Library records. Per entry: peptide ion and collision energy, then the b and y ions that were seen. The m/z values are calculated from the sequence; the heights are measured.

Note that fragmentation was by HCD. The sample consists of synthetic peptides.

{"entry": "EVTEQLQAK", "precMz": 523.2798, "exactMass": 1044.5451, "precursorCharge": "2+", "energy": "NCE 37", "peaks": [[147.113, 46.2, "y1"], [218.150, 98.8, "y2"], [229.118, 46.3, "b2"], [294.179, 1.1, "y5++"], [346.208, 83.3, "y3"], [358.701, 0.7, "y6++"], [409.224, 4.5, "y7++"], [459.293, 100.0, "y4"], [587.351, 71.4, "y5"], [716.394, 47.8, "y6"], [817.441, 89.4, "y7"], [916.510, 2.4, "y8"]]}

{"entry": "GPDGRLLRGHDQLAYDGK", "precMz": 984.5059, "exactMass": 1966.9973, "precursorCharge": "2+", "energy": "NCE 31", "peaks": [[319.161, 4.2, "y3"], [482.225, 3.3, "y4"], [483.231, 5.3, "b5"], [553.262, 3.9, "y5"], [587.807, 22.5, "b11++"], [743.897, 7.6, "b14++"], [794.404, 25.7, "y7"], [825.429, 6.9, "b15++"], [849.955, 48.5, "y15++"], [882.942, 100.0, "b16++"], [907.469, 4.7, "y16++"], [909.431, 5.6, "y8"], [911.453, 12.1, "b17++"], [1103.512, 3.9, "y10"], [1174.608, 15.9, "b11"]]}

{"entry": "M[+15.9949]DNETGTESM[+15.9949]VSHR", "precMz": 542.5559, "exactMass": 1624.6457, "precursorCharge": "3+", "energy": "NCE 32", "peaks": [[175.119, 27.2, "y1"], [263.070, 44.9, "b2"], [312.178, 24.1, "y2"], [366.677, 45.0, "y6++"], [399.210, 100.0, "y3"], [431.198, 25.9, "y7++"], [481.722, 16.3, "y8++"], [498.278, 73.2, "y4"], [506.155, 22.8, "b4"], [510.232, 93.9, "y9++"], [560.756, 70.6, "y10++"], [625.278, 23.7, "y11++"], [645.314, 34.9, "y5"], [682.299, 37.3, "y12++"], [732.346, 71.1, "y6"], [739.812, 28.2, "y13++"]]}

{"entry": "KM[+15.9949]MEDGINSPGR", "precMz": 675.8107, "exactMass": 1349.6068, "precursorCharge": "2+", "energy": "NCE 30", "peaks": [[175.119, 15.1, "y1"], [276.138, 21.1, "b2"], [329.193, 26.4, "y3"], [416.225, 18.0, "y4"], [530.268, 34.2, "y5"], [536.221, 4.6, "b4"], [611.763, 19.5, "y11++"], [643.352, 9.7, "y6"], [651.248, 20.5, "b5"], [700.374, 82.2, "y7"], [815.401, 48.7, "y8"], [944.443, 51.1, "y9"], [1022.428, 3.4, "b9"], [1075.484, 100.0, "y10"], [1222.519, 48.6, "y11"]]}

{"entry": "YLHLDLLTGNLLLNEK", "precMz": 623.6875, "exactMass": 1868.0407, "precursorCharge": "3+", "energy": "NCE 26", "peaks": [[147.113, 3.5, "y1"], [276.155, 7.7, "y2"], [277.155, 3.0, "b2"], [308.687, 3.1, "y5++"], [365.229, 3.6, "y6++"], [378.208, 1.5, "b6++"], [390.198, 28.9, "y3"], [414.214, 5.4, "b3"], [422.250, 3.3, "y7++"], [434.750, 2.7, "b7++"], [485.274, 12.3, "b8++"], [501.285, 9.6, "y9++"], [503.282, 72.2, "y4"], [513.785, 3.6, "b9++"], [527.298, 3.2, "b4"], [570.806, 15.6, "b10++"], [616.366, 100.0, "y5"], [627.348, 20.6, "b11++"], [642.325, 13.6, "b5"], [683.890, 1.1, "b12++"], [729.451, 28.2, "y6"], [740.432, 1.5, "b13++"], [755.409, 66.4, "b6"], [796.954, 1.0, "y14++"], [843.493, 20.7, "y7"], [868.493, 44.2, "b7"], [900.515, 36.6, "y8"], [969.540, 10.1, "b8"], [1001.563, 30.5, "y9"], [1026.562, 6.7, "b9"], [1140.605, 25.9, "b10"], [1253.689, 7.6, "b11"]]}

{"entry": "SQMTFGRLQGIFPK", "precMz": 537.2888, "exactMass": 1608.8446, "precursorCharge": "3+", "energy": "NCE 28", "peaks": [[147.113, 3.0, "y1"], [216.098, 37.3, "b2"], [244.166, 17.9, "y2"], [347.138, 2.8, "b3"], [391.234, 4.6, "y3"], [448.186, 1.0, "b4"], [479.795, 0.4, "y8++"], [508.306, 9.4, "y9++"], [561.340, 1.9, "y5"], [581.840, 17.0, "y10++"], [632.364, 44.6, "y11++"], [683.850, 0.5, "b12++"], [697.884, 100.0, "y12++"], [761.914, 1.0, "y13++"], [802.482, 0.6, "y7"], [1162.673, 0.4, "y10"]]}

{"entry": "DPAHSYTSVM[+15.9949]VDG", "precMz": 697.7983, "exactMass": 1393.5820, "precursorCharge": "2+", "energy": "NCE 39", "peaks": [[191.066, 43.0, "y2"], [213.087, 10.8, "b2"], [284.124, 12.6, "b3"], [290.135, 8.1, "y3"], [421.183, 100.0, "b4"], [437.170, 12.0, "y4"], [508.215, 56.7, "b5"], [556.240, 14.1, "y10++"], [671.278, 27.6, "b6"], [772.326, 35.7, "b7"], [859.358, 56.0, "b8"], [958.427, 33.3, "b9"], [1105.462, 14.9, "b10"]]}

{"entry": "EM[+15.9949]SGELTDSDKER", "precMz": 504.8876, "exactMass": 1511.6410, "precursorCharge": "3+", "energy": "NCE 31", "peaks": [[175.119, 6.9, "y1"], [277.085, 3.4, "b2"], [317.661, 12.9, "y5++"], [375.175, 5.4, "y6++"], [425.699, 24.8, "y7++"], [432.257, 7.6, "y3"], [482.241, 42.3, "y8++"], [546.762, 17.9, "y9++"], [547.283, 12.5, "y4"], [575.273, 44.7, "y10++"], [618.789, 100.0, "y11++"], [634.315, 12.2, "y5"], [692.306, 7.0, "y12++"], [749.342, 20.1, "y6"], [850.390, 27.8, "y7"], [963.474, 5.3, "y8"]]}

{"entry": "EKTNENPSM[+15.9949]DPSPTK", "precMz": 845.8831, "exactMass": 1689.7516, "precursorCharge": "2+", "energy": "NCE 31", "peaks": [[147.113, 4.4, "y1"], [248.160, 2.5, "y2"], [258.145, 8.2, "b2"], [345.213, 33.6, "y3"], [359.193, 7.2, "b3"], [432.245, 5.6, "y4"], [473.235, 4.2, "b4"], [488.226, 1.2, "y9++"], [529.298, 100.0, "y5"], [545.248, 0.3, "y10++"], [602.278, 7.5, "b5"], [644.325, 6.7, "y6"], [716.321, 12.4, "b6"], [717.314, 3.6, "y13++"], [772.830, 1.3, "b14++"], [781.362, 4.3, "y14++"], [791.360, 2.2, "y7"], [813.374, 1.5, "b7"], [878.392, 5.0, "y8"], [900.406, 1.0, "b8"], [975.445, 49.6, "y9"], [1089.488, 17.0, "y10"], [1162.468, 26.0, "b10"], [1218.531, 5.5, "y11"], [1332.574, 6.3, "y12"], [1346.553, 2.6, "b12"], [1433.621, 7.8, "y13"]]}

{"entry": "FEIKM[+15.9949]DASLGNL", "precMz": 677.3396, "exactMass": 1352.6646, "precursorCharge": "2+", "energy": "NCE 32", "peaks": [[132.102, 15.3, "y1"], [246.145, 39.6, "y2"], [277.118, 100.0, "b2"], [303.166, 18.6, "y3"], [390.202, 16.1, "b3"], [390.683, 2.3, "b6++"], [416.250, 7.2, "y4"], [426.202, 11.2, "b7++"], [469.718, 15.3, "b8++"], [518.297, 5.2, "b4"], [526.260, 3.8, "b9++"], [554.771, 5.2, "b10++"], [574.320, 2.4, "y6"], [665.333, 8.2, "b5"], [780.360, 17.7, "b6"], [851.397, 29.4, "b7"], [938.429, 66.7, "b8"], [964.477, 12.5, "y9"], [1051.513, 18.5, "b9"], [1077.561, 13.0, "y10"], [1108.534, 23.5, "b10"], [1222.577, 8.3, "b11"]]}